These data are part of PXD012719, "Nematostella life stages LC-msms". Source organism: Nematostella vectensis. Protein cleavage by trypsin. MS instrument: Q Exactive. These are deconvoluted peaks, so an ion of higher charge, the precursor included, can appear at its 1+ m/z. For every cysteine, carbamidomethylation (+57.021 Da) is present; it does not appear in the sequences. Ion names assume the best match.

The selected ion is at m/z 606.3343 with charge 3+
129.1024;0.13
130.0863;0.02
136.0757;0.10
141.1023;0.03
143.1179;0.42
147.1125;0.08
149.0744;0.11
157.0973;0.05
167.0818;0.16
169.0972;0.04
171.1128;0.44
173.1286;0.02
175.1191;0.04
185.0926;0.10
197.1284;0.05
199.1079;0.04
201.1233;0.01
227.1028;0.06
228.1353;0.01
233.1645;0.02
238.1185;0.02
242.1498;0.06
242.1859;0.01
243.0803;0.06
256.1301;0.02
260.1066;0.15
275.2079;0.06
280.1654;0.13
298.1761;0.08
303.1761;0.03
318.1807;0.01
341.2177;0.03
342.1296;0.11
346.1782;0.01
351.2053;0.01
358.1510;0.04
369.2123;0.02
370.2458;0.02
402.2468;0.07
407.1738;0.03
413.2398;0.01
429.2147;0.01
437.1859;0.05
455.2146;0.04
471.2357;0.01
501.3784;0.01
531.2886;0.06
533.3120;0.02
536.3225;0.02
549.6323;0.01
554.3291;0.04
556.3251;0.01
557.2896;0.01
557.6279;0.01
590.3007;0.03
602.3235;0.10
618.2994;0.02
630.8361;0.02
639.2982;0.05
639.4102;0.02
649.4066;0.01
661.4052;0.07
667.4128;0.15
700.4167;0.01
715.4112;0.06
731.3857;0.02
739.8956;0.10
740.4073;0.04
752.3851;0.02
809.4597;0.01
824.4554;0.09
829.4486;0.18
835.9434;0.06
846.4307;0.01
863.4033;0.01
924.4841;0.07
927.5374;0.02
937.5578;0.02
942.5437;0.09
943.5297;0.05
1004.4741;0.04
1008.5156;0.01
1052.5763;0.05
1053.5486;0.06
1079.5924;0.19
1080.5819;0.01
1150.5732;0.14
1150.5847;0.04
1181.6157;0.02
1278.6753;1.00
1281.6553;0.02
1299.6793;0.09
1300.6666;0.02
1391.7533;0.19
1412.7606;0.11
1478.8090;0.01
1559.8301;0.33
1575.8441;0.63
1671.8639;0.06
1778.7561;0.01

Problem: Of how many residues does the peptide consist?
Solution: 16 amino acid residues.

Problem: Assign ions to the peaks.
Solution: 129.1024 -> y1-18; 130.0863 -> y1-17; 136.0757 -> imm(Y); 141.1023 -> int(AP-28); 143.1179 -> a2; 147.1125 -> y1; 157.0973 -> int(PS-28); 167.0818 -> int(PS-18); 169.0972 -> int(AP); 171.1128 -> b2; 173.1286 -> int(SL-28); 185.0926 -> int(PS); 199.1079 -> int(PE-28); 201.1233 -> int(SL); 227.1028 -> int(PE); 238.1185 -> int(APS-18); 242.1498 -> b3; 242.1859 -> int(IK); 256.1301 -> int(APS); 275.2079 -> y2; 280.1654 -> int(PSL-18); 298.1761 -> int(PSL); 342.1296 -> int(PED); 369.2123 -> int(LAPS); 437.1859 -> int(LYC); 455.2146 -> int(LPED); 501.3784 -> y4; 549.6323 -> y14^3; 630.8361 -> y10-18^2; 639.2982 -> int(PSLPED); 661.4052 -> y5; 731.3857 -> y12-17^2; 739.8956 -> y12^2; 824.4554 -> y6; 835.9434 -> b15^2; 937.5578 -> y7; 1052.5763 -> y8; 1181.6157 -> y9; 1278.6753 -> y10; 1391.7533 -> y11; 1478.8090 -> y12; 1575.8441 -> y13

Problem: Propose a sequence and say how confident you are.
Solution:
1) GLAPSLPEDLYCLIKK, 99%